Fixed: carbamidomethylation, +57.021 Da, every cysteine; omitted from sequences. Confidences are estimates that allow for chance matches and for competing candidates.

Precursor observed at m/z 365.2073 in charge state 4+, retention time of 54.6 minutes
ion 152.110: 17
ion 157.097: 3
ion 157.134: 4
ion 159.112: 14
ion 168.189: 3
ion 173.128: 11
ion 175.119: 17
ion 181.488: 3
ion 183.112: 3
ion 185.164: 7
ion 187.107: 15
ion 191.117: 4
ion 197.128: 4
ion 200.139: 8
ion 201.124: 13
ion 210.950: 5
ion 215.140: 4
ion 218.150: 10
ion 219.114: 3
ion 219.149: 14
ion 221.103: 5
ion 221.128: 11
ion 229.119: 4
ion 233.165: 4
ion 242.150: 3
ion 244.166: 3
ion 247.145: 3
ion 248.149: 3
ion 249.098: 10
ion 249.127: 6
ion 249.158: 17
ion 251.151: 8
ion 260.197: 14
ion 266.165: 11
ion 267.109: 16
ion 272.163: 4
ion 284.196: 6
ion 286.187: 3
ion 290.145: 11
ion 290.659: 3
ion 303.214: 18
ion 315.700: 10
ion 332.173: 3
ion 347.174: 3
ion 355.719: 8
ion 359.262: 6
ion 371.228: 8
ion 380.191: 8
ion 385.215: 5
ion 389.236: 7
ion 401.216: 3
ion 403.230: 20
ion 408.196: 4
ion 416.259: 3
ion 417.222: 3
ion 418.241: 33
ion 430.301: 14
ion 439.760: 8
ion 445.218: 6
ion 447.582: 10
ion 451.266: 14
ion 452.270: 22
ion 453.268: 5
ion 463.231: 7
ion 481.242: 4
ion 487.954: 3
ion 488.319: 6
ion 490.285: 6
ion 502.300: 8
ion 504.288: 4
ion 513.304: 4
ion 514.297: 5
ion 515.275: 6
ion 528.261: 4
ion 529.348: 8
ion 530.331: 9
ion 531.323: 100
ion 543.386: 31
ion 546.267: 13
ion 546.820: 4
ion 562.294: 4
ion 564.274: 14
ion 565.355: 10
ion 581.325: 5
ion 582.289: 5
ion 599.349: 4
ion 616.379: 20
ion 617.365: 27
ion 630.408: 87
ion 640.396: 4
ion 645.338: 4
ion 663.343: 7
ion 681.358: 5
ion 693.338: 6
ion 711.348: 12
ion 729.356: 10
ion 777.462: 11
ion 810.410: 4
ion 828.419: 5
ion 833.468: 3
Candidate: VEHLTTFVLDRK
Confidence: 99%
Competing matches: none
PTMs: none
Chemical formula: C66H108N18O19
Matched intensity: 30%
Bond coverage: 9 of 11
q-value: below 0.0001
Peak identities: y2 303.214, y2++ 152.110, y3 418.241, y4 531.323, y4++ 266.165, y5++ 315.700, y6 777.462, y6++ 389.236, y7++ 439.760, y8++ 490.285, y9++ 546.820, b2 229.119, b5++ 290.659, b6 681.358, b7 828.419, y2-NH3 286.187, y3-NH3 401.216, y4-NH3 514.297, b5-H2O 562.294, b6-H2O 663.343, b6-H2O++ 332.173, b7-H2O 810.410, a2 201.124, internal EHL 380.191, internal EHLT 481.242

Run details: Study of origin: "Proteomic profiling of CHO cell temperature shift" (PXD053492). Sampled organism(s): Cricetulus griseus. The study asks how lowering culture temperature changes the proteome of a monoclonal antibody-producing CHO-K1 cell line. Shake-flask cultures were grown at 37 °C, and after 48 h some flasks were shifted to 31 °C while the others stayed at 37 °C. Cells were sampled for label-free LC-MS/MS proteomics. The sample: strain: CHO-K1 (monoclonal antibody producing); material: cells; medium: SFM-II; treatment: 37 °C (no shift). The peptides come from proteins digested with trypsin. Fragmentation by HCD; spectra measured on Orbitrap Eclipse.